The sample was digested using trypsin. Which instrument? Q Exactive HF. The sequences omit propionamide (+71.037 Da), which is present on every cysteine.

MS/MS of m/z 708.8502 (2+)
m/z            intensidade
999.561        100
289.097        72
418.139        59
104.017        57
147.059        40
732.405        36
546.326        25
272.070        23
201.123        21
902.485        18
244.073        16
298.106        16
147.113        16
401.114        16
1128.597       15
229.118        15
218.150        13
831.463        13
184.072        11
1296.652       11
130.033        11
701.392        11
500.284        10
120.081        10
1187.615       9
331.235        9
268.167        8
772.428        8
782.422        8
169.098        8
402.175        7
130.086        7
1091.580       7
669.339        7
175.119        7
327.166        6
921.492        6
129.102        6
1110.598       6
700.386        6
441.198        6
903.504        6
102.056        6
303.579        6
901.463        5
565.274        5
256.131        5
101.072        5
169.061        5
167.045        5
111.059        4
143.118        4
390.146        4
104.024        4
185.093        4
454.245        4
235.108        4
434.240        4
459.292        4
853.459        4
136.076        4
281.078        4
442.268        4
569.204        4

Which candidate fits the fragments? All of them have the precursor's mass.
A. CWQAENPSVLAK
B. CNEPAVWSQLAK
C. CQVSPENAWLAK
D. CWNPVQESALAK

Choose B, CNEPAVWSQLAK. Totals of matched b and y ions: 3 for A, 11 for B, 4 for C and 3 for D.

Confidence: confident
Annotation: {"y9": 999.561, "b2": 289.097, "b3": 418.139, "a1": 147.059, "y6": 732.405, "y5": 546.326, "b2-NH3": 272.070, "y2-NH3": 201.123, "y1": 147.113, "b3-NH3": 401.114, "y10": 1128.597, "y2": 218.150, "y9++": 500.284, "y3": 331.235, "internal PAV": 268.167, "internal PA": 169.098, "internal WSQ": 402.175, "y1-NH3": 130.086, "internal PAVWSQ": 669.339, "y1-H2O": 129.102, "y10-H2O": 1110.598, "immonium E": 102.056, "immonium Q": 101.072, "a3": 390.146, "internal PAVW": 454.245, "y4": 459.292, "y4-NH3": 442.268, "b5-NH3": 569.204}